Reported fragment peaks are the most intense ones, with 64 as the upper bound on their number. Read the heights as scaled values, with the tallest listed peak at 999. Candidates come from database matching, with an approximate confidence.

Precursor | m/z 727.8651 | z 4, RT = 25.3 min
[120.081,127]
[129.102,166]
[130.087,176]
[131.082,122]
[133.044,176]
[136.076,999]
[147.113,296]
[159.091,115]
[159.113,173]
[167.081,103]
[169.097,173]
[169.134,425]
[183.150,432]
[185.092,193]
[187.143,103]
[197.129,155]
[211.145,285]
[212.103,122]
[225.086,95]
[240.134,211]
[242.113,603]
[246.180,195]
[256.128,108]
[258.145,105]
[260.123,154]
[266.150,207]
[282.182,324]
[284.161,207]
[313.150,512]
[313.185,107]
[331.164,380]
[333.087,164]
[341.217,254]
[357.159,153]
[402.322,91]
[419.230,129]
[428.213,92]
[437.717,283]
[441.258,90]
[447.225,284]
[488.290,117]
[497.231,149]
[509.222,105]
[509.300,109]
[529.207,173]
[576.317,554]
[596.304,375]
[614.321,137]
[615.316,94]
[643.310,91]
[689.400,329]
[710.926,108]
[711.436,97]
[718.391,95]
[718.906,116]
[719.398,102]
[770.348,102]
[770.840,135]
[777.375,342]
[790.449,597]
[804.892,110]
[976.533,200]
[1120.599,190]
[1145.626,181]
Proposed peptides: {"(cam)-TTAPSVYPLAPVC(cam)GDTTGSSVTLGC(cam)LVK": "40%", "anything else": "60%"}
Fragment ions:
y1-H2O	129.10
y1-NH3	130.09
a1	131.08
Imm-C(cam)	133.04
Imm-Y	136.08
y1	147.11
PS-H2O internal	167.08
AP internal	169.10
PV-CO internal	169.13
PL-CO internal	183.15
PS internal	185.09
PV internal	197.13
PL internal	211.15
b2-H2O	242.11
y2	246.18
APS internal	256.13
b2	260.12
PSV-H2O internal	266.15
PLA internal	282.18
PSV internal	284.16
b3-H2O	313.15
b3	331.16
C(cam)GD internal	333.09
PVC(cam) internal	357.16
b4	428.21
PSVY internal	447.23
b5-H2O	497.23
PVC(cam)GD internal	529.21
y5	576.32
b6-H2O	596.30
b6	614.32
y6	689.40
b7	777.38
y7	790.45
y11	1120.60

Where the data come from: Cleavage enzyme: trypsin. MS2 spectra: HCD, acquired on Q Exactive HF.